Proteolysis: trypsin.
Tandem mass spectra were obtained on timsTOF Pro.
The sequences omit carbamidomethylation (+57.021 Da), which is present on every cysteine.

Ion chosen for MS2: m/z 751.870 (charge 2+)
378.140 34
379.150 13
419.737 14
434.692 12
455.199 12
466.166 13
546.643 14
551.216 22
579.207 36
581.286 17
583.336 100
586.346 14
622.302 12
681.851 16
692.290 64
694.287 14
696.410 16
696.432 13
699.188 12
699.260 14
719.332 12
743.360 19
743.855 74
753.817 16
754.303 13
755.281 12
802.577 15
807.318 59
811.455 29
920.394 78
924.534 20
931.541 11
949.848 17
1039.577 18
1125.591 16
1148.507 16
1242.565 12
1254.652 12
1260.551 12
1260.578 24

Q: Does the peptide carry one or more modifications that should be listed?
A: Yes, this peptide has cyclisation to pyroglutamate on the N-terminus.

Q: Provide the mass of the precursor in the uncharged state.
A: The value is 1501.725 Da, the product of (m/z − 1.00728) and 2.

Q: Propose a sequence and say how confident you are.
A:
#1 (pyro)-QHESNLDLPEIPK (0.99)

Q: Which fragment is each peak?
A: 378.140 b3, 551.216 a5, 579.207 b5, 583.336 y5, 692.290 b6, 696.432 y6, 743.360 parent-17(2+), 807.318 b7, 811.455 y7, 920.394 b8, 924.534 y8, 1125.591 y10, 1242.565 b11-17, 1254.652 y11

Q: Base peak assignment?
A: That's y5 at m/z 583.336, in other words the last 5 residues (PEIPK), charge 1+.

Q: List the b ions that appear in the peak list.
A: b3, b5, b6, b7 and b8.